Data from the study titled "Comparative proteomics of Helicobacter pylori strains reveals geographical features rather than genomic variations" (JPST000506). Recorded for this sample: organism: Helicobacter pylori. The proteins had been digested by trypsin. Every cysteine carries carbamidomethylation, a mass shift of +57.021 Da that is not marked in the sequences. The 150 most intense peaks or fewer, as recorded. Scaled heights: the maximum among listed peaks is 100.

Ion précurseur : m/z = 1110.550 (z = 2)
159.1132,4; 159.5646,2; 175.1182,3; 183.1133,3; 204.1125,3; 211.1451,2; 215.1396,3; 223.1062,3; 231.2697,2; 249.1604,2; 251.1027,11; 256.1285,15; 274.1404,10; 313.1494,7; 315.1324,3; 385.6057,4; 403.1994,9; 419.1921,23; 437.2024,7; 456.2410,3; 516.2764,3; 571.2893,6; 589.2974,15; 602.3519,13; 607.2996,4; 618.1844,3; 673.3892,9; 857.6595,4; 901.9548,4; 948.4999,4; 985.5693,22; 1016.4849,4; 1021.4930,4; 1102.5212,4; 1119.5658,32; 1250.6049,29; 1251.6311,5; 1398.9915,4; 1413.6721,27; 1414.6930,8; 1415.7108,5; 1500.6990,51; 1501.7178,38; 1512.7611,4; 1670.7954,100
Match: SVSYIGLSYMSDMLANEIVK - secure
Modified residues: none
Molecular formula: C98H158N22O32S2
Bond coverage: 10 of 19
Protein: Outer membrane protein assembly factor BamA (bamA, A0A7K1P1G6)
Location: 64-83
Ion assignments:
159.1132 → a2
223.1062 → internal-SY-CO
251.1027 → internal-SY
256.1285 → b3-H2O
274.1404 → b3
419.1921 → b4-H2O
437.2024 → b4
456.2410 → internal-NEIV
589.2974 → b6-H2O
602.3519 → y5
607.2996 → b6
673.3892 → y6
1102.5212 → y10-NH3
1119.5658 → y10
1250.6049 → y11
1413.6721 → y12
1500.6990 → y13
1670.7954 → y15